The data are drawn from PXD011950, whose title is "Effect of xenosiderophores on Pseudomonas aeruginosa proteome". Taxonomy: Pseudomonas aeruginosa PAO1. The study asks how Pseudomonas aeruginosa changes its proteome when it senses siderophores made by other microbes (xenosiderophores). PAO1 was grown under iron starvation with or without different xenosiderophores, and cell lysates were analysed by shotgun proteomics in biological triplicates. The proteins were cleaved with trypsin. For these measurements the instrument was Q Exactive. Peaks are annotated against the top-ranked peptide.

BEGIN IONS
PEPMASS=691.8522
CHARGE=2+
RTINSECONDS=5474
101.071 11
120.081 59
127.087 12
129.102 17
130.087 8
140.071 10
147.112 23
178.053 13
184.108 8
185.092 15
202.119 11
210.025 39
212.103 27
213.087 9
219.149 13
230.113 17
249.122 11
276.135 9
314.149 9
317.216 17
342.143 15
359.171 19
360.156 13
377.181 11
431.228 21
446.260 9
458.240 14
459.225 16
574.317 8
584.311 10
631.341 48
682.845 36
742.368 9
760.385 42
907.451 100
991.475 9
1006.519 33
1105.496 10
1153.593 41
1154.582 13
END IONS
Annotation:
101.071,a1
120.081,imm(F)
129.102,y1-H2O
130.087,y1-NH3
147.112,y1
202.119,a2
212.103,b2-H2O
213.087,b2-NH3
230.113,b2
249.122,internal TF
317.216,y3
359.171,b3-H2O
360.156,b3-NH3
377.181,b3
446.260,y4
458.240,b4-H2O
459.225,b4-NH3
574.317,y6
631.341,y7
682.845,prec-H2O^2
742.368,y8-H2O
760.385,y8
907.451,y9
1006.519,y10
1105.496,b11-H2O
1153.593,y11
Best match: QTFVFEGGAEGIK
Confidence: 99%
Elemental formula: C63H95N15O20 | Calculated monoisotopic mass: 1381.6878 Da | Cleavages seen: 9 of 12 | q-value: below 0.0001